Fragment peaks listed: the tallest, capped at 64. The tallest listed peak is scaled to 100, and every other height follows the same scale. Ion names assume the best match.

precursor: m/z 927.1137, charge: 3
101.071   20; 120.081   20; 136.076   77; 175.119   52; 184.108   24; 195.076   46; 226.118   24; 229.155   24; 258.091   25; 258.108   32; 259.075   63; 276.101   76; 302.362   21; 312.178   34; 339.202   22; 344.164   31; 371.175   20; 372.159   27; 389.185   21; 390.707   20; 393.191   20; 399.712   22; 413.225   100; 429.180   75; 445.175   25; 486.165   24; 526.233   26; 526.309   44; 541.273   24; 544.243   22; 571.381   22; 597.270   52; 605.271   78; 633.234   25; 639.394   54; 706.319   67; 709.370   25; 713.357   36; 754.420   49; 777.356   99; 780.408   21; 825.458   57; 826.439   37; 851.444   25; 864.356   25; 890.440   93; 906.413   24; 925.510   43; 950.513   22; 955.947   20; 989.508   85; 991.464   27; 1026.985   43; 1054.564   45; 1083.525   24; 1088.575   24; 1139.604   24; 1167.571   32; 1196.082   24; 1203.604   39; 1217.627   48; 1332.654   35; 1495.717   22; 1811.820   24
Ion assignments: 175.119 -> y1 | 312.178 -> y2 | 413.225 -> y3 | 526.309 -> y4 | 639.394 -> y5 | 754.420 -> y6 | 825.458 -> y7 | 1054.564 -> y9 | 1217.627 -> y10 | 1332.654 -> y11 | 1495.717 -> y12 | 1811.820 -> y15 | 906.413 -> y15^2 | 955.947 -> y16^2 | 991.464 -> y17^2 | 1026.985 -> y18^2 | 1083.525 -> y19^2 | 1167.571 -> y21^2 | 1196.082 -> y22^2 | 276.101 -> b2 | 389.185 -> b3 | 258.091 -> b2-H2O | 259.075 -> b2-NH3 | 371.175 -> b3-H2O | 372.159 -> b3-NH3 | 429.180 -> b4-NH3 | 526.233 -> b5-NH3 | 597.270 -> b6-NH3 | 709.370 -> b7-H2O | 780.408 -> b8-H2O | 851.444 -> b9-H2O | 950.513 -> b10-H2O | 101.071 -> a1 | 226.118 -> int(GPA) | 339.202 -> int(IGPA) | 136.076 -> Imm-Y
Matches:
* QM(+15.99)IGPALAAVNSDYDYQTADLITHR - 99%
Mass error: -3.2 ppm; Share of listed intensity explained: 57%; Cleavages seen: 19 of 24; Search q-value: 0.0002; Source protein: Lpg1974 family pore-forming outer membrane protein (O6C86_10850, A0AAP3HGA8); Position in protein: 132-156; Residues the ladder does not order: Q1-M2, P5-A6, N11-D13, Q17-T18

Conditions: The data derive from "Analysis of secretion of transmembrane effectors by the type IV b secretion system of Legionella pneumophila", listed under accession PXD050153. Organism of origin: Legionella pneumophila. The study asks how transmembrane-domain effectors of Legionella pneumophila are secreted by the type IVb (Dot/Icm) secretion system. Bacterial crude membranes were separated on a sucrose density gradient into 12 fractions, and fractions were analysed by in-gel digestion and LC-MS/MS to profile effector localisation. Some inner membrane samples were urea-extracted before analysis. Proteins were digested with trypsin. Instrument: Q Exactive (fragmentation by HCD).